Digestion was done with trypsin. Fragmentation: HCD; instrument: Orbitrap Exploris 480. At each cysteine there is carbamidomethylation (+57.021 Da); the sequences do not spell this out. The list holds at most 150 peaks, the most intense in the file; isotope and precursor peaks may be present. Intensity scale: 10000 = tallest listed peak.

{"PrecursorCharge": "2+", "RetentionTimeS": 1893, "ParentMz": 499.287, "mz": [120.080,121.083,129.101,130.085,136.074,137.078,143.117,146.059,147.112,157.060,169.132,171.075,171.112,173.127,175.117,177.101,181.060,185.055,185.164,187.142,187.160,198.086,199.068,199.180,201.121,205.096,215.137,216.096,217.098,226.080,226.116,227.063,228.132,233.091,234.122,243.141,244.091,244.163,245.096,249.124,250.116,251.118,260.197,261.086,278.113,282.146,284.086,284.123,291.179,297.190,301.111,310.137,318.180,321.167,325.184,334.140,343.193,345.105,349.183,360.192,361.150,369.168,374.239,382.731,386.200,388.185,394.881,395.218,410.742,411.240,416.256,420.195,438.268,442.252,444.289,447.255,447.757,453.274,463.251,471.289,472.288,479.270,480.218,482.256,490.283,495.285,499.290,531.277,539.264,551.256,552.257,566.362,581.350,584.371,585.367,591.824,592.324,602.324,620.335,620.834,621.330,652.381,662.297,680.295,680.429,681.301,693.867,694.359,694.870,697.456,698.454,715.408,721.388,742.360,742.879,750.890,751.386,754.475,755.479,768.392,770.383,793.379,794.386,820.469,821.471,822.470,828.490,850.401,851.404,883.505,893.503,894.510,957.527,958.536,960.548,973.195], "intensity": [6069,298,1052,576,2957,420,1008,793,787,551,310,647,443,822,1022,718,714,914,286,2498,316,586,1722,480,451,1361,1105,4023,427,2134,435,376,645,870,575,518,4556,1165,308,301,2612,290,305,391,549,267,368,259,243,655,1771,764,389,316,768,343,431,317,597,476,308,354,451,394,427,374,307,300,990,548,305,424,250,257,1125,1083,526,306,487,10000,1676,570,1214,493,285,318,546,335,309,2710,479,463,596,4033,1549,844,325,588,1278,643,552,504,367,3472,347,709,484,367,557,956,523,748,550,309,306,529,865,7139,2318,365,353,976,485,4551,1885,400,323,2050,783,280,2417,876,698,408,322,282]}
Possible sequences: {"NEGILPGGLK": 0.99}
Modified residues: none | Share of listed intensity explained: 34% | Precursor neutral mass: 996.559 Da
Interpreted peaks:
y1: 147.112
y2: 260.197
y4: 374.239
y5: 471.289
y6: 584.371
y7: 697.456
y8: 754.475
b2: 244.091
b3: 301.111
y1-H2O: 129.101
y1-NH3: 130.085
y7-NH3: 680.429
b2-H2O: 226.080
b2-NH3: 227.063
b3-NH3: 284.086
a2: 216.096
p-H2O^2: 490.283
GGL internal: 228.132
LPGG internal: 325.184
a2 iso1: 217.098
b2 iso1: 245.096
y5 iso1: 472.288
y7 iso1: 698.454
y8 iso1: 755.479